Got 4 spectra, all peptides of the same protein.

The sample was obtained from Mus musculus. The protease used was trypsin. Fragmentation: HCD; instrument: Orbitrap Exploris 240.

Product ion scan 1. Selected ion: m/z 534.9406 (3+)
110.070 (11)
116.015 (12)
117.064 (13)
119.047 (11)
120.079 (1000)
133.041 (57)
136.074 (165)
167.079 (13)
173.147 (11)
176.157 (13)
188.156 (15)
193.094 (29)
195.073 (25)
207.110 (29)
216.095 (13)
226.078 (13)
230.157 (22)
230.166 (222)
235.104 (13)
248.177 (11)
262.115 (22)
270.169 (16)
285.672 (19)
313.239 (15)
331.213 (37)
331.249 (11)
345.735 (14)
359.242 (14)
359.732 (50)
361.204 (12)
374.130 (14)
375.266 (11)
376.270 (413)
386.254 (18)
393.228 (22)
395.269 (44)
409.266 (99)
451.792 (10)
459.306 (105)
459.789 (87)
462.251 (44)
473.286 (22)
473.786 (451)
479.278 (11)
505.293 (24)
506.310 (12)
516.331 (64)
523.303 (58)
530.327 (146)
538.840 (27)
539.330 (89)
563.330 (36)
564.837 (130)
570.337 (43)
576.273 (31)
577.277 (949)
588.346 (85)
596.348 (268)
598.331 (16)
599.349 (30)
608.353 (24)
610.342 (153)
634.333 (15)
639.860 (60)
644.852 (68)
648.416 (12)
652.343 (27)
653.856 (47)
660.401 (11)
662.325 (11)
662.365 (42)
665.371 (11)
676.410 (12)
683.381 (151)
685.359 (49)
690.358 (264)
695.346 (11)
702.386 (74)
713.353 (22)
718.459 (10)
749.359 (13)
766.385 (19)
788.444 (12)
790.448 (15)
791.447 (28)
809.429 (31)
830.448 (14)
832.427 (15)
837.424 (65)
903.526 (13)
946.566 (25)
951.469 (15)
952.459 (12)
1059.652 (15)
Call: (tmt)-TMDIFNEM(ox)K(tmt)
Estimated confidence: very high, 99%
Peak assignments:
- imm. F, 120.079
- cleaved tag, 230.166
- internal FN, 262.115
- b1, 331.213
- y1-NH3, 359.242
- y1, 376.270
- y2-CH4SO, 459.306
- b2, 462.251
- y2-H2O, 505.293
- y2, 523.303
- b3, 577.277
- y3-CH4SO, 588.346
- y3-H2O, 634.333
- y3, 652.343
- a4, 662.365
- b4, 690.358
- y4-CH4SO, 702.386
- y4-NH3, 749.359
- y4, 766.385
- a5, 809.429
- b5, 837.424
- b6, 951.469

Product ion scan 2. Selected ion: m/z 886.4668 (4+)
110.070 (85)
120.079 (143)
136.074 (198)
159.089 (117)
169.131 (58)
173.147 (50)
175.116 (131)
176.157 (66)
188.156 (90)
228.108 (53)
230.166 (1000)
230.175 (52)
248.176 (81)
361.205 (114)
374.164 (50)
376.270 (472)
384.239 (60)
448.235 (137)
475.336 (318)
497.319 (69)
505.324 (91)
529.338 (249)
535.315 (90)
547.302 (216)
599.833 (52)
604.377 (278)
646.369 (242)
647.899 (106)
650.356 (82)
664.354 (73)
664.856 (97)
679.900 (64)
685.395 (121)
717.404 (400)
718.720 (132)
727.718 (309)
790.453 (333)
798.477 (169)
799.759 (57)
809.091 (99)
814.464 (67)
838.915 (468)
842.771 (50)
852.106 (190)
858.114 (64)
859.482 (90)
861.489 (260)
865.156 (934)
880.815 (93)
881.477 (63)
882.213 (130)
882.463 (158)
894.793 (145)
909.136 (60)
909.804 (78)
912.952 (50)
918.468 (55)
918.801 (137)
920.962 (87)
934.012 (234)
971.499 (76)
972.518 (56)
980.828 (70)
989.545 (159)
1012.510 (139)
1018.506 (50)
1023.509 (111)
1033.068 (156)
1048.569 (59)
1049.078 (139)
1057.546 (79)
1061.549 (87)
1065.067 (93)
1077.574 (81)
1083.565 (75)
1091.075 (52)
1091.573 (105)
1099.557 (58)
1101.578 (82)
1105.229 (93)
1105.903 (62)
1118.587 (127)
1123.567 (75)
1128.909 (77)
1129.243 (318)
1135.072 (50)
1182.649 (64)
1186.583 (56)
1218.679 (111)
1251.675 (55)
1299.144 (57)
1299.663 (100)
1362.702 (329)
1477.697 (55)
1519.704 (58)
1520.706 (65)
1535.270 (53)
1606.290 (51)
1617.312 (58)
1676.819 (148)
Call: (tmt)-MSVVAPVREEYADFK(tmt)PFEQAWEVK(tmt)
Estimated confidence: very high, 99%
Peak assignments:
- imm. F, 120.079
- imm. Y, 136.074
- imm. W, 159.089
- cleaved tag, 230.166
- b1, 361.205
- internal PFE, 374.164
- y1, 376.270
- b2, 448.235
- y2, 475.336
- internal FK(tmt), 505.324
- b8++, 535.315
- b3, 547.302
- b9++, 599.833
- y3, 604.377
- b4, 646.369
- b10++, 664.354
- b10++ isotope, 664.856
- b5, 717.404
- b15+++, 727.718
- y4, 790.453
- b17+++, 809.091
- b13++, 838.915
- b18+++, 852.106
- y5, 861.489
- precursor-NH3++++, 882.213
- precursor-NH3++++ isotope, 882.463
- b19+++, 894.793
- b20+++, 918.468
- b20+++ isotope, 918.801
- y11++, 934.012
- y6-NH3, 972.518
- y6, 989.545
- b22+++, 1023.509
- y23+++, 1061.549
- b15++, 1091.075
- b15++ isotope, 1091.573
- y7, 1118.587
- y9, 1362.702
- b13, 1676.819

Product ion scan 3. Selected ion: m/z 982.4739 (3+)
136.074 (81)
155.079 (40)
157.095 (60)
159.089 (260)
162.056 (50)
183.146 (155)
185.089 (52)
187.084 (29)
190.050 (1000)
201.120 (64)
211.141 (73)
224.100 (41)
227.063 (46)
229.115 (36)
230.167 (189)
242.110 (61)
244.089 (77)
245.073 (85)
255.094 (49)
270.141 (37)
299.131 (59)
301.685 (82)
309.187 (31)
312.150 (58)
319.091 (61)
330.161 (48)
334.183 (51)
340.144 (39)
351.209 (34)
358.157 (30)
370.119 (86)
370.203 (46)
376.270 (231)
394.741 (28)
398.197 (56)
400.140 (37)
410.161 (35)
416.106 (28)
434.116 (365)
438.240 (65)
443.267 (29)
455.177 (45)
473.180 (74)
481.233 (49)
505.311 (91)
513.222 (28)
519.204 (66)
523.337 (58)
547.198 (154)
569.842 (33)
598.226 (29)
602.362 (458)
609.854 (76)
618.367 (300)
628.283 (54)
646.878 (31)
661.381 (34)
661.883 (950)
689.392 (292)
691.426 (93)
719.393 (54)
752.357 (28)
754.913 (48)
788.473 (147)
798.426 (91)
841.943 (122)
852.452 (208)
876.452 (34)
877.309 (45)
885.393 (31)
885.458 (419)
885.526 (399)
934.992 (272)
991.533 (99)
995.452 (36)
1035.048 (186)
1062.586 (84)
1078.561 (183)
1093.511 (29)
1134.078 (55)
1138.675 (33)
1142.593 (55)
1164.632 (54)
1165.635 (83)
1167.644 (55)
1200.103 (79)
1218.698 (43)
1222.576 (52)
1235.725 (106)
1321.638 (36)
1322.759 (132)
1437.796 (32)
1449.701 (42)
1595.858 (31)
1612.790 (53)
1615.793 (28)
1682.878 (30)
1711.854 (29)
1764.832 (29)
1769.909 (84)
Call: (ac)-M(ox)EDIDQSSLVSSSADSPPRPPPAFK(tmt)
Estimated confidence: very high, 99%
Peak assignments:
- internal SP-CO, 157.095
- a1, 162.056
- internal SP, 185.089
- b1, 190.050
- internal SL, 201.120
- internal ED-H2O, 227.063
- internal DI, 229.115
- cleaved tag, 230.167
- internal DQ, 244.089
- internal ED, 245.073
- b2-CH4SO, 255.094
- b2, 319.091
- internal EDI-H2O, 340.144
- internal PPR, 351.209
- internal EDI, 358.157
- b3-CH4SO, 370.119
- y1, 376.270
- y5++, 394.741
- b3-H2O, 416.106
- b3, 434.116
- internal SPPR, 438.240
- y6++, 443.267
- internal EDID, 473.180
- a4, 519.204
- y2, 523.337
- b4, 547.198
- y8++, 569.842
- b5-CH4SO, 598.226
- y9-NH3++, 609.854
- y9++, 618.367
- y10++, 661.883
- y4, 691.426
- y11++, 719.393
- y12++, 754.913
- y5, 788.473
- y13++, 798.426
- y14++, 841.943
- y15-H2O++, 876.452
- b7, 877.309
- y15++, 885.458
- y6, 885.526
- y16++, 934.992
- y17++, 991.533
- y18++, 1035.048
- y19++, 1078.561
- y20-NH3++, 1134.078
- y8, 1138.675
- y20++, 1142.593
- y21++, 1200.103
- y9-NH3, 1218.698
- y9, 1235.725
- y10, 1322.759
- y13, 1595.858
- y14, 1682.878
- y15, 1769.909

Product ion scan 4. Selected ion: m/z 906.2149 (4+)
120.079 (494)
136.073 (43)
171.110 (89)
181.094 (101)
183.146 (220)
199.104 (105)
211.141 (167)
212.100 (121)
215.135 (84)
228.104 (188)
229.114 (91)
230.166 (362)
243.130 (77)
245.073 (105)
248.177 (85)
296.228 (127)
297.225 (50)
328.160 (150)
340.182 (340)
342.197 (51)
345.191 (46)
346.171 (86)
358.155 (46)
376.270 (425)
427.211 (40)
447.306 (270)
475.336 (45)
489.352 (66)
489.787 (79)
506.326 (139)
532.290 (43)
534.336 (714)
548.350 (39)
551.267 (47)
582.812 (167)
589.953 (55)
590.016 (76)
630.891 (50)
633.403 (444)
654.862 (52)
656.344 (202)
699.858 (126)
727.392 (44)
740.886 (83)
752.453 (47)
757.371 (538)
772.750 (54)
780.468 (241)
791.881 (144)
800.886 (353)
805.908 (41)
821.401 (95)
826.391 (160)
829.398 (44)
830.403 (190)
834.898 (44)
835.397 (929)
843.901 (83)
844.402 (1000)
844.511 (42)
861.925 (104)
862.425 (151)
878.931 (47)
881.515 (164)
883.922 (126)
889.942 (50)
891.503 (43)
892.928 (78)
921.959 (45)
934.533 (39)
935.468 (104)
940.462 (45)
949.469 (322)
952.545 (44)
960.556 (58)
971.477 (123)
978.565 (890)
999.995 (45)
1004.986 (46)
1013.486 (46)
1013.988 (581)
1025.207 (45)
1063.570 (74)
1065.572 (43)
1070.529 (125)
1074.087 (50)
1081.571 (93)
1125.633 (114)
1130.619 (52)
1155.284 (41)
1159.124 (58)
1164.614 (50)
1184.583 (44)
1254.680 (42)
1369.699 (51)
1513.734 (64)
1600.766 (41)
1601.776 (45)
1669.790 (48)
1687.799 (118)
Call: (tmt)-MK(tmt)ESETFSDSSPIEIIDEFPTFVSAK(tmt)
Estimated confidence: very high, 99%
Peak assignments:
- imm. F, 120.079
- internal PT-CO, 171.110
- internal PT-H2O, 181.094
- internal PI-CO, 183.146
- internal PT, 199.104
- internal PI, 211.141
- internal IE-CO, 215.135
- internal ID, 229.114
- cleaved tag, 230.166
- internal IE, 243.130
- internal DE, 245.073
- internal FPT-H2O, 328.160
- internal PIE, 340.182
- internal IID, 342.197
- internal FPT, 346.171
- internal IDE, 358.155
- y1, 376.270
- internal SPIE, 427.211
- y2, 447.306
- y7++, 489.787
- b5++, 532.290
- y3, 534.336
- b6++, 582.812
- y4, 633.403
- b7++, 656.344
- b8++, 699.858
- b9++, 757.371
- y5, 780.468
- b10-H2O++, 791.881
- b10++, 800.886
- b11-H2O++, 835.397
- b11++, 844.402
- y6, 881.515
- b12-H2O++, 883.922
- b12++, 892.928
- b4, 934.533
- b13-H2O++, 940.462
- b13++, 949.469
- y7-H2O, 960.556
- y7, 978.565
- b14-H2O++, 1004.986
- b14++, 1013.988
- b5, 1063.570
- b15++, 1070.529
- y8, 1125.633
- b6, 1164.614
- b17++, 1184.583
- y9, 1254.680
- y10, 1369.699
- b9, 1513.734
- b10, 1600.766
- b10 isotope, 1601.776
- b11-H2O, 1669.790
- b11, 1687.799

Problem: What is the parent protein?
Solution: Reticulon-4 (Rtn4, Q99P72).

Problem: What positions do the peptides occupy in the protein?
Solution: MEDIDQSSLVSSSADSPPRPPPAFK (1-25), TMDIFNEMK (348-356), MSVVAPVREEYADFKPFEQAWEVK (357-380), MKESETFSDSSPIEIIDEFPTFVSAK (829-854).

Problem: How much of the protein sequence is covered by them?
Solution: In residues: 84 of 1162, or 7%.